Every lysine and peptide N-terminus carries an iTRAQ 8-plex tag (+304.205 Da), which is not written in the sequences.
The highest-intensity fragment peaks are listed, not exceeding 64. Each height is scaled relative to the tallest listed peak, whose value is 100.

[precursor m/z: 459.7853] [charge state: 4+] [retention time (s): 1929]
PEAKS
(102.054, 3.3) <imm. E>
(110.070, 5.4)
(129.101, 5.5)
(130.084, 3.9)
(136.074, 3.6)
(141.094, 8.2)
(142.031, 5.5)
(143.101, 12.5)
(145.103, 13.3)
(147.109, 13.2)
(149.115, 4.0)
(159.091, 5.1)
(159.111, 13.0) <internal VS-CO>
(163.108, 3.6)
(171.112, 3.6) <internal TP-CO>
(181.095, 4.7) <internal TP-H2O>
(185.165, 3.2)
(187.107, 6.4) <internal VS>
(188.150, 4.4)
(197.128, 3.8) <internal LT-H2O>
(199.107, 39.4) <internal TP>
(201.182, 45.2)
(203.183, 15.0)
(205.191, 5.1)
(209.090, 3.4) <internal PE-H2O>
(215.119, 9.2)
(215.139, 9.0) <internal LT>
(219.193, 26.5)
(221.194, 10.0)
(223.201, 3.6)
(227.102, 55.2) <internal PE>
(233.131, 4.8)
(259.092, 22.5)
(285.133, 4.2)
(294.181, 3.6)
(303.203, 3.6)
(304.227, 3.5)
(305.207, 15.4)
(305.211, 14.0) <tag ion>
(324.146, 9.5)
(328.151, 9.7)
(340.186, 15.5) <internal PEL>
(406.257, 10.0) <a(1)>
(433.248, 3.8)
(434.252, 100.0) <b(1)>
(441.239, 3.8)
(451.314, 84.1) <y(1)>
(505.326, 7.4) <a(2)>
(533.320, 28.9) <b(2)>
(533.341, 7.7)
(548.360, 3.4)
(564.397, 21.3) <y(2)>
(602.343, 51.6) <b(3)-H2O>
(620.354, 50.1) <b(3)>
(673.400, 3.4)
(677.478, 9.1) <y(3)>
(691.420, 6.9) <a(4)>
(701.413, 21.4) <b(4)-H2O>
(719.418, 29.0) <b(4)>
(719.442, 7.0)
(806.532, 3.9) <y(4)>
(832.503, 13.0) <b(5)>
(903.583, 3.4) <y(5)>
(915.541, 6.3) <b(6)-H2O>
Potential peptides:
* EVSVLTPELIK (prob. 99%)
Bonds covered: 10 of 10
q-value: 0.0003
From protein: Phenylalanine--tRNA ligase alpha subunit (pheS, A0A097QUM2)
Protein's organism: Thermococcus eurythermalis
Precursor neutral mass: 1835.112 Da

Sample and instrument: The origin of the sample is Thermococcus eurythermalis. Quantitative proteomics of the hyperthermophilic, piezophilic archaeon Thermococcus eurythermalis A501 under extreme stresses, here high hydrostatic pressure. Cells grown at 40 MPa (at 85°C and 95°C) were compared with the optimal condition (85°C, pH 7, 2.3% NaCl, 10 MPa), using quadruplicate cultures and 8-plex iTRAQ labelling. Sample conditions: strain: A501; material: cells; medium: Thermococcales rich medium; genome: CP008887-CP008888. Enzymatic digestion was performed using trypsin. Instrument of acquisition: TripleTOF 5600.